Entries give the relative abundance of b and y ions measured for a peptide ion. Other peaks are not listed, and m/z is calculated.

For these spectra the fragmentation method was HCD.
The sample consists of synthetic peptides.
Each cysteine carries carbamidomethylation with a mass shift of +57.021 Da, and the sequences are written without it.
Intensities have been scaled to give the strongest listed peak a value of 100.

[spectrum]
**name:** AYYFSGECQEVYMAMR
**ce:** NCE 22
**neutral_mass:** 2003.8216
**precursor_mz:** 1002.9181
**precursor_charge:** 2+
peak,MZ,INTENSITY,label
1,377.197,36,y3
2,398.171,91,b3
3,508.237,100,y4
4,632.271,32,b5
5,671.300,50,y5
6,804.336,58,y13^2
7,885.868,48,y14^2
8,1027.470,34,y8
9,1187.501,96,y9
10,1373.565,53,y11
11,1460.597,35,y12

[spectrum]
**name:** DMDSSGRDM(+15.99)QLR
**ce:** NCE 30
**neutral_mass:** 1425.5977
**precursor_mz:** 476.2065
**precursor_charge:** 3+
peak,MZ,INTENSITY,label
1,175.119,7,y1
2,247.075,9,b2
3,362.102,3,b3
4,416.262,1,y3
5,446.227,5,y7^2
6,489.743,10,y8^2
7,533.259,43,y9^2
8,563.297,4,y4
9,590.772,100,y10^2
10,678.324,1,y5

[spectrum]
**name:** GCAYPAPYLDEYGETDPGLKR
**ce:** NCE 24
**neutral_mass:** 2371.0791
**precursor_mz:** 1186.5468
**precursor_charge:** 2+
peak,MZ,INTENSITY,label
1,175.119,5,y1
2,218.059,2,b2
3,289.096,20,b3
4,452.160,11,b4
5,549.213,2,b5
6,570.372,91,y5
7,620.250,18,b6
8,685.399,2,y6
9,786.447,2,y7
10,876.926,19,y15^2
11,880.366,3,b8
12,960.971,100,y17^2
13,972.511,5,y9
14,993.450,3,b9
15,1042.502,17,y18^2
16,1078.021,8,y19^2
17,1108.477,8,b10
18,1135.574,2,y10
19,1237.519,3,b11
20,1264.617,10,y11
21,1379.644,6,y12
22,1400.583,2,b12
23,1492.728,2,y13
24,1752.844,18,y15
25,1802.721,29,b16
26,1920.934,17,y17

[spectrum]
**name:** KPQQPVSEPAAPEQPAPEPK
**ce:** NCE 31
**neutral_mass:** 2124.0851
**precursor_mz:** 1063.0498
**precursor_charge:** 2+
peak,MZ,INTENSITY,label
1,147.113,1,y1
2,226.155,3,b2
3,244.166,13,y2
4,470.261,12,y4
5,482.272,4,b4
6,541.298,1,y5
7,638.351,9,y6
8,678.393,2,b6
9,765.425,1,b7
10,766.409,2,y7
11,822.417,1,y16^2
12,894.468,6,b8
13,895.452,3,y8
14,941.471,1,b18^2
15,992.505,8,y9
16,999.002,2,y19^2
17,1062.558,2,b10
18,1063.542,100,y10
19,1133.595,7,b11
20,1134.579,5,y11
21,1231.632,9,y12
22,1359.690,2,b13
23,1360.674,2,y13
24,1447.706,3,y14
25,1487.749,3,b14
26,1546.775,1,y15
27,1643.828,6,y16
28,1655.839,3,b16

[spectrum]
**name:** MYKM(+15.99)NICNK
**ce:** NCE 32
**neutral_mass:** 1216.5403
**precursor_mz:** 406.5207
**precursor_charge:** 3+
peak,MZ,INTENSITY,label
1,147.113,55,y1
2,261.156,37,y2
3,267.639,3,y4^2
4,421.186,100,y3
5,423.206,5,b3
6,462.225,24,y7^2
7,534.270,19,y4
8,536.225,6,b8^2
9,543.757,22,y8^2
10,570.241,5,b4
11,648.313,23,y5
12,684.284,5,b5
13,795.349,28,y6
14,923.444,4,y7

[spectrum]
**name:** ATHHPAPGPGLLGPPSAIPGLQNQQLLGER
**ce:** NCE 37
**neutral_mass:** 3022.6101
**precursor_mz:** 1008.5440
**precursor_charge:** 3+
peak,MZ,INTENSITY,label
1,173.092,1,b2
2,175.119,9,y1
3,181.095,1,y3^2
4,304.162,1,y2
5,310.151,11,b3
6,361.183,13,y3
7,385.191,1,b8^2
8,422.238,7,y7^2
9,433.717,1,b9^2
10,447.210,21,b4
11,462.228,16,b10^2
12,474.267,10,y4
13,479.259,1,y8^2
14,518.770,12,b11^2
15,544.263,3,b5
16,575.312,4,b12^2
17,587.351,7,y5
18,599.831,1,y10^2
19,603.823,10,b13^2
20,615.300,24,b6
21,652.349,6,b14^2
22,676.868,17,y12^2
23,700.875,2,b15^2
24,712.353,1,b7
25,715.410,8,y6
26,733.410,2,y13^2
27,744.391,3,b16^2
28,769.374,6,b8
29,779.910,3,b17^2
30,836.452,2,b18^2
31,843.468,6,y7
32,866.427,1,b9
33,909.497,3,y17^2
34,923.448,9,b10
35,957.511,13,y8
36,1036.532,12,b11
37,1085.570,10,y9
38,1149.616,16,b12
39,1198.654,4,y10
40,1206.638,23,b13
41,1255.675,9,y11
42,1275.682,1,b26^2
43,1303.691,1,b14
44,1352.728,100,y12
45,1465.812,5,y13
46,1536.849,2,y14
47,1558.812,2,b17
48,1623.881,1,y15
49,1720.934,4,y16
50,1817.987,1,y17
51,1875.008,1,y18

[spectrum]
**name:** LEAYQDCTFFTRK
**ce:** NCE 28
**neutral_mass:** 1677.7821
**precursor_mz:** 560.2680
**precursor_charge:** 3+
peak,MZ,INTENSITY,label
1,147.113,3,y1
2,243.134,34,b2
3,276.169,1,y4^2
4,303.214,2,y2
5,314.171,6,b3
6,349.703,1,y5^2
7,400.227,1,y6^2
8,404.262,3,y3
9,477.234,1,b4
10,480.242,3,y7^2
11,537.755,6,y8^2
12,551.330,7,y4
13,601.785,15,y9^2
14,683.316,23,y10^2
15,698.398,6,y5
16,718.835,100,y11^2
17,783.356,33,y12^2
18,799.446,4,y6
19,959.477,4,y7
20,1074.504,7,y8
21,1202.562,3,y9

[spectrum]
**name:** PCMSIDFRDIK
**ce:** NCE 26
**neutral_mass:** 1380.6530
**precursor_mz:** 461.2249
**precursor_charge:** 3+
peak,MZ,INTENSITY,label
1,147.113,25,y1
2,258.091,27,b2
3,260.197,88,y2
4,339.700,61,y5^2
5,375.224,1,y3
6,389.131,8,b3
7,397.214,1,y6^2
8,453.756,1,y7^2
9,476.163,8,b4
10,497.272,7,y8^2
11,504.225,1,b8^2
12,531.325,1,y4
13,561.739,100,b9^2
14,562.792,7,y9^2
15,618.281,5,b10^2
16,642.807,24,y10^2
17,704.274,22,b6
18,793.420,6,y6
19,906.504,1,y7
20,993.536,4,y8

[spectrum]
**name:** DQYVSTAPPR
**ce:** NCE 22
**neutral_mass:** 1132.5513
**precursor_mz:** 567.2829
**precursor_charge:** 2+
peak,MZ,INTENSITY,label
1,175.119,2,y1
2,244.093,60,b2
3,272.172,2,y2
4,369.224,57,y3
5,407.156,55,b3
6,440.262,16,y4
7,445.740,5,y8^2
8,506.225,28,b4
9,541.309,19,y5
10,593.257,5,b5
11,628.341,100,y6
12,694.304,1,b6
13,727.410,45,y7
14,765.341,11,b7
15,890.473,58,y8

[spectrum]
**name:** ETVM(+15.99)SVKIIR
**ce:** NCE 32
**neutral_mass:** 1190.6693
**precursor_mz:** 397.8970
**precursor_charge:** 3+
peak,MZ,INTENSITY,label
1,175.119,33,y1
2,265.195,15,y4^2
3,288.203,35,y2
4,314.729,7,y5^2
5,358.245,29,y6^2
6,401.287,89,y3
7,431.763,100,y7^2
8,481.297,39,y8^2
9,529.382,95,y4
10,531.821,5,y9^2
11,628.450,31,y5
12,715.482,75,y6
13,862.518,9,y7

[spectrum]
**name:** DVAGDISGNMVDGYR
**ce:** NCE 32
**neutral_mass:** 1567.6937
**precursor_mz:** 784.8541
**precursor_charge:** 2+
peak,MZ,INTENSITY,label
1,175.119,75,y1
2,215.103,53,b2
3,286.140,20,b3
4,343.161,8,b4
5,395.204,44,y3
6,458.188,20,b5
7,510.231,15,y4
8,609.299,11,y5
9,740.340,12,y6
10,854.383,9,y7
11,911.404,43,y8
12,998.436,100,y9
13,1111.520,26,y10
14,1283.568,17,y12
15,1354.606,11,y13

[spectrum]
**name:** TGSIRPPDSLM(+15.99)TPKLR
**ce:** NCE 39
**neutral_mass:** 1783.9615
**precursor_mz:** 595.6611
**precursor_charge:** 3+
peak,MZ,INTENSITY,label
1,159.076,36,b2
2,175.119,63,y1
3,246.108,9,b3
4,257.179,21,y4^2
5,258.150,6,b5^2
6,288.203,13,y2
7,307.703,5,y5^2
8,381.221,5,y6^2
9,416.298,15,y3
10,456.233,7,b9^2
11,481.279,4,y8^2
12,512.775,4,b10^2
13,513.351,100,y4
14,515.294,27,b5
15,587.318,9,y10^2
16,614.398,44,y5
17,635.845,8,y11^2
18,713.895,4,y12^2
19,761.434,20,y6
20,813.953,8,y14^2
21,824.426,41,b8
22,842.464,15,y15^2
23,874.518,3,y7
24,911.458,41,b9
25,1024.542,18,b10
26,1270.682,4,y11

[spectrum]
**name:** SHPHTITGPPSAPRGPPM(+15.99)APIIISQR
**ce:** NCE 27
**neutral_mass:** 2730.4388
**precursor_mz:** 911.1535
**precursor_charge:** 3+
peak,MZ,INTENSITY,label
1,175.119,22,y1
2,225.098,100,b2
3,322.151,27,b3
4,459.210,30,b4
5,560.258,15,b5
6,619.850,8,y11^2
7,673.342,25,b6
8,774.389,15,b7
9,774.938,11,y14^2
10,951.025,39,y18^2
11,979.536,50,y19^2
12,1030.059,100,y20^2
13,1086.602,47,y21^2
14,1137.125,47,y22^2
15,1205.655,12,y23^2
16,1254.181,23,y24^2